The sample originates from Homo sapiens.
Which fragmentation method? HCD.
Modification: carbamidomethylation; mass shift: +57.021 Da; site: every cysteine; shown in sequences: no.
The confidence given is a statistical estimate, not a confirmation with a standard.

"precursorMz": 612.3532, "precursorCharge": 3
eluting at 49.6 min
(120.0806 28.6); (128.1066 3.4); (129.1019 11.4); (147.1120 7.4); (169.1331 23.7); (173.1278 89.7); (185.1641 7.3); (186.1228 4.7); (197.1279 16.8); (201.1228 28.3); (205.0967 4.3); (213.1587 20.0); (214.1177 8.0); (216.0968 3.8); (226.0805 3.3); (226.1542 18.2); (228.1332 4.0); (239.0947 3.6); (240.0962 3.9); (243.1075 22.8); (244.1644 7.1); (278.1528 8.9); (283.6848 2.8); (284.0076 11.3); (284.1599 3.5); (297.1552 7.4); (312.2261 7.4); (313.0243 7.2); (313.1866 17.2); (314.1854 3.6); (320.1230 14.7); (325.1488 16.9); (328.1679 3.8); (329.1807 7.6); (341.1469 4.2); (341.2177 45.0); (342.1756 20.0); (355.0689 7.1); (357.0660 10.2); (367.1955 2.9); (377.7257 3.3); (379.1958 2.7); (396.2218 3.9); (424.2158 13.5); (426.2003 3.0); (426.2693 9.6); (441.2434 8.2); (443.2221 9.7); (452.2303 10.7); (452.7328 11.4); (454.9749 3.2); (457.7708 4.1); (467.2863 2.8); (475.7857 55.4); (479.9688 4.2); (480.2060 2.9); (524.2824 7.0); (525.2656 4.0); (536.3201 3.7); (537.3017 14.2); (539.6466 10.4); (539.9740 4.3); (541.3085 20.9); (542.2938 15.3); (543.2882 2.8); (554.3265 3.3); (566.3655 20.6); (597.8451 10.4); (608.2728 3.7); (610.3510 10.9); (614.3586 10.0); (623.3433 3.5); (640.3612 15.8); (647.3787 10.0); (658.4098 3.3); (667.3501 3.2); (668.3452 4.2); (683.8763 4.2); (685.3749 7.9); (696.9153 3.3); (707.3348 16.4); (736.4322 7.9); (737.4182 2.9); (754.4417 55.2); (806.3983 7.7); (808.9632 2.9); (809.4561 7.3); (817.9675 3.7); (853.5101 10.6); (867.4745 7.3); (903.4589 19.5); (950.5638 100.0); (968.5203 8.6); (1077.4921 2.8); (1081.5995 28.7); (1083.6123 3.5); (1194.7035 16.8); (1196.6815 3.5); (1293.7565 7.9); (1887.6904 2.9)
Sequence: TVQNVVLMPVSTPKPPK
Certainty: very high
Close rivals: none
Modifications: none
Formula: C83H143N21O23S
Calculated mass: 1834.0386 Da
Mass error: -0.5 ppm
Bonds covered: 13 of 16
Source protein: Glucocorticoid modulatory element-binding protein 1 (GMEB1, Q9Y692)
Protein positions: 362-378
Taxon: Homo sapiens
Annotated peaks: 147.1120 (y1), 244.1644 (y2), 341.2177 (y3), 566.3655 (y5), 283.6848 (y5++), 377.7257 (y7++), 853.5101 (y8), 950.5638 (y9), 475.7857 (y9++), 541.3085 (y10++), 1194.7035 (y11), 597.8451 (y11++), 1293.7565 (y12), 647.3787 (y12++), 696.9153 (y13++), 817.9675 (y15++), 201.1228 (b2), 329.1807 (b3), 443.2221 (b4), 542.2938 (b5), 754.4417 (b7), 1081.5995 (b10), 129.1019 (y1-H2O), 226.1542 (y2-H2O), 808.9632 (y15-H2O++), 809.4561 (y15-NH3++), 426.2003 (b4-NH3), 524.2824 (b5-H2O), 525.2656 (b5-NH3), 623.3433 (b6-H2O), 736.4322 (b7-H2O), 737.4182 (b7-NH3), 867.4745 (b8-H2O), 173.1278 (a2), 169.1331 (int. PV-CO), 185.1641 (int. VL-CO), 186.1228 (int. NV-CO), 197.1279 (int. PV), 213.1587 (int. VL), 214.1177 (int. NV), 228.1332 (int. VQ), 243.1075 (int. QN), 284.1599 (int. PVS), 312.2261 (int. VVL), 313.1866 (int. NVV), 328.1679 (int. MPV), 342.1756 (int. VQN), 426.2693 (int. NVVL), 441.2434 (int. VQNV), 610.3510 (int. PVSTPK)